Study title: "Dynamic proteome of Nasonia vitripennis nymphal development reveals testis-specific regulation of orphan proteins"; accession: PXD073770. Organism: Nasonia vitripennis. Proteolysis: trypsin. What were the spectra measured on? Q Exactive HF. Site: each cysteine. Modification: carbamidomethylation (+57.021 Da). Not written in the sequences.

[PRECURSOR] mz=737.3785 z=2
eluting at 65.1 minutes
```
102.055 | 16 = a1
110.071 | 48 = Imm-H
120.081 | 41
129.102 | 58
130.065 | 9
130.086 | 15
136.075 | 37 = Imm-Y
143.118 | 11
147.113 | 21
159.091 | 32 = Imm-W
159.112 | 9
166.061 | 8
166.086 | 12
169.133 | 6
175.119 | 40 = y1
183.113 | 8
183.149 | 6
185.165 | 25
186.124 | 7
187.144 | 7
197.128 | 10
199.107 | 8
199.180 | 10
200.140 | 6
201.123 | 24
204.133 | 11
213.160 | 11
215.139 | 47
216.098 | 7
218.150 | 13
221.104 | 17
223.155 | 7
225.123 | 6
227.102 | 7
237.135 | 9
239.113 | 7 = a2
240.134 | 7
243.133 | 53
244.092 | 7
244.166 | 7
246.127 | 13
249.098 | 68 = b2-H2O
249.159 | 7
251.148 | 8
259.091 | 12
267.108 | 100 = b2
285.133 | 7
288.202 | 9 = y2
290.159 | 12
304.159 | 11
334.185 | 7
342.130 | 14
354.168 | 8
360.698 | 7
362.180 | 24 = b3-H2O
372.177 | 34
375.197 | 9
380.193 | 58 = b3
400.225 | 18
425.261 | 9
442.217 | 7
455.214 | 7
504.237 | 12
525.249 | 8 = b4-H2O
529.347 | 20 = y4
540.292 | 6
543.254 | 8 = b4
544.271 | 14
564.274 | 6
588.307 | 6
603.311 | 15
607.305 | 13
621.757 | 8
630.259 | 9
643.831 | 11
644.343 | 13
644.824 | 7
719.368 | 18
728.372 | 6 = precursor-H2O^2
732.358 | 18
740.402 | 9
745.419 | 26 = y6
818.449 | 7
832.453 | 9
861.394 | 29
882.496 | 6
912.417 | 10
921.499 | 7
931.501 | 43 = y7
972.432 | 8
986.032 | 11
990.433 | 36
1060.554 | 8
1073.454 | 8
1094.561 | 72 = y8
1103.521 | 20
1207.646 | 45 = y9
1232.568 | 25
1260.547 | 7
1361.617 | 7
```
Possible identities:
  EHIYWTDLQLR [secure]
Modified residues: none; Mass error: +0.8 ppm; Matched intensity: 38%; Protein match: EGF-like domain-containing protein (A0A7M7PZD4); Taxon: Nasonia vitripennis; Neutral mass: 1472.742 Da; Residues the ladder does not order: E1-H2, T6-D7, L8-Q9
Probable second peptide in the scan: IEELEEEVEAER (2+), giving 243.133 [b2]; 304.159 [y2]; 372.177 [b3]; 375.197 [y3]; 504.237 [y4]; 603.311 [y5]; 861.394 [y7]; 990.433 [y8]; 1103.521 [y9]; 1232.568 [y10]